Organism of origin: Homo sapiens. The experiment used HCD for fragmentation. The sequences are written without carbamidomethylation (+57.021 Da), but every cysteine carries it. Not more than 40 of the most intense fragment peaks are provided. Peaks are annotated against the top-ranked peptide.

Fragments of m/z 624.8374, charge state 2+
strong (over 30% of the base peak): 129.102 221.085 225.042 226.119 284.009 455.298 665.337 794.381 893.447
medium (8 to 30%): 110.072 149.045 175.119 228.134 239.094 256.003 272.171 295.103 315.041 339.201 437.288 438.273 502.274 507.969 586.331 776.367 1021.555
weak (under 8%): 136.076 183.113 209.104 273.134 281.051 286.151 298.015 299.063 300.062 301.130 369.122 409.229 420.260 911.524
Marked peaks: y1 175.119, y4 502.274, y5 665.337, y6 794.381, y7 893.447, b2 228.134, b4 455.298, y2-NH3 286.151, y6-H2O 776.367, b3-NH3 339.201, b4-H2O 437.288, b4-NH3 438.273, imm(Y) 136.076
Interpretation: LNKVEYAQQR
Reliability: 0.99
Formula: C54H89N17O17 | Intensity explained: 45% | Backbone bonds with an ion: 6 of 9 | Taxon: Homo sapiens | Precursor neutral mass: 1247.660 Da